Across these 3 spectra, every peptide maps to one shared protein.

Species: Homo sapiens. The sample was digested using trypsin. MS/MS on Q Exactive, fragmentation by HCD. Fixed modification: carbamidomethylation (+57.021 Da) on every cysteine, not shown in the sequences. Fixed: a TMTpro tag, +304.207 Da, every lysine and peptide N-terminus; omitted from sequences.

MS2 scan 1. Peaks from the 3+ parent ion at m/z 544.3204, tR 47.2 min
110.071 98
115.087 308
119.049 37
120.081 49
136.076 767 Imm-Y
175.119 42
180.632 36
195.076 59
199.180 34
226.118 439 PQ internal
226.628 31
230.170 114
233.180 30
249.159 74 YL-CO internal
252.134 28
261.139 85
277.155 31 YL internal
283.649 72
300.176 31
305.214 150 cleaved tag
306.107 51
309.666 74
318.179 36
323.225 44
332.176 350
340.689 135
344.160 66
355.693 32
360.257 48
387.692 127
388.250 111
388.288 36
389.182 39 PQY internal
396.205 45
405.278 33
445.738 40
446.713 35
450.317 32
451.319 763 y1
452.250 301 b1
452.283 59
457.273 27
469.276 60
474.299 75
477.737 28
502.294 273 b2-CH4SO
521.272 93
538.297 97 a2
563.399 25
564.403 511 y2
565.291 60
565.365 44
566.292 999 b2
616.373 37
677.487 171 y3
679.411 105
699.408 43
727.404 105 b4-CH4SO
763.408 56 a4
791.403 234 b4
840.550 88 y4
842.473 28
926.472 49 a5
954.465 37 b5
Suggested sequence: M(+15.99)NPQYLIK - high

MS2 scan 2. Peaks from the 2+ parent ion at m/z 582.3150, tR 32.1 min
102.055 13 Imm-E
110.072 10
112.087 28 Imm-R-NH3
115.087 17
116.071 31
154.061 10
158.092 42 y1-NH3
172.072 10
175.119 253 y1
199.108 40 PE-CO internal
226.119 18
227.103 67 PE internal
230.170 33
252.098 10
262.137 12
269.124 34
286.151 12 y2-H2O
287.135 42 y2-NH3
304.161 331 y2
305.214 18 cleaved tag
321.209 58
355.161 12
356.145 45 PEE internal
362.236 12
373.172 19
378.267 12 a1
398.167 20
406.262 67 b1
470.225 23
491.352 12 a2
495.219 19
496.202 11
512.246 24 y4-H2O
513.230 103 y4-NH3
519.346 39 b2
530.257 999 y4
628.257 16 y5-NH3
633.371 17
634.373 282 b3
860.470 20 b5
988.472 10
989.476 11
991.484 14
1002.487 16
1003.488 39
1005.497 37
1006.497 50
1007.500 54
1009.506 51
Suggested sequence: TIDPEER - fairly high

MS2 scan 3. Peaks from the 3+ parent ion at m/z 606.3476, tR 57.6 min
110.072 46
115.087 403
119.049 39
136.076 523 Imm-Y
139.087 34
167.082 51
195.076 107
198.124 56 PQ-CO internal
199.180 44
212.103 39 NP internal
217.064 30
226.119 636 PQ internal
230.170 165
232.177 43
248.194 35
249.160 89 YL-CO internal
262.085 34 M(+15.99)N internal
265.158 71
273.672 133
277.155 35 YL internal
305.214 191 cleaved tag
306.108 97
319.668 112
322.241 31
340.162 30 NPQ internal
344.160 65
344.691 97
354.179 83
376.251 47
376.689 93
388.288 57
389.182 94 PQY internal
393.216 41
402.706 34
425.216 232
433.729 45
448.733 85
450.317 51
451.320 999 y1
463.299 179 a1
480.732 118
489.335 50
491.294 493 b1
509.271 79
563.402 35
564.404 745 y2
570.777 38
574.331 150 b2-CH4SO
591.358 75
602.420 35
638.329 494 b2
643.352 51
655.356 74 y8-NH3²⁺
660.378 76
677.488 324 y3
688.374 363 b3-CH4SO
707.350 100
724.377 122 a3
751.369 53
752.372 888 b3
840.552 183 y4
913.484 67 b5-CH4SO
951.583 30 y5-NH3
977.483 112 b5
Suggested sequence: WM(+15.99)NPQYLIK - high

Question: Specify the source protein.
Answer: Calpain-2 catalytic subunit (CAPN2, P17655).

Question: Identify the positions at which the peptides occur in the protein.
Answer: TIDPEER (306-312), WMNPQYLIK (382-390), MNPQYLIK (383-390).

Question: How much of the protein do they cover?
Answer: 16 of 700 residues; coverage 2%.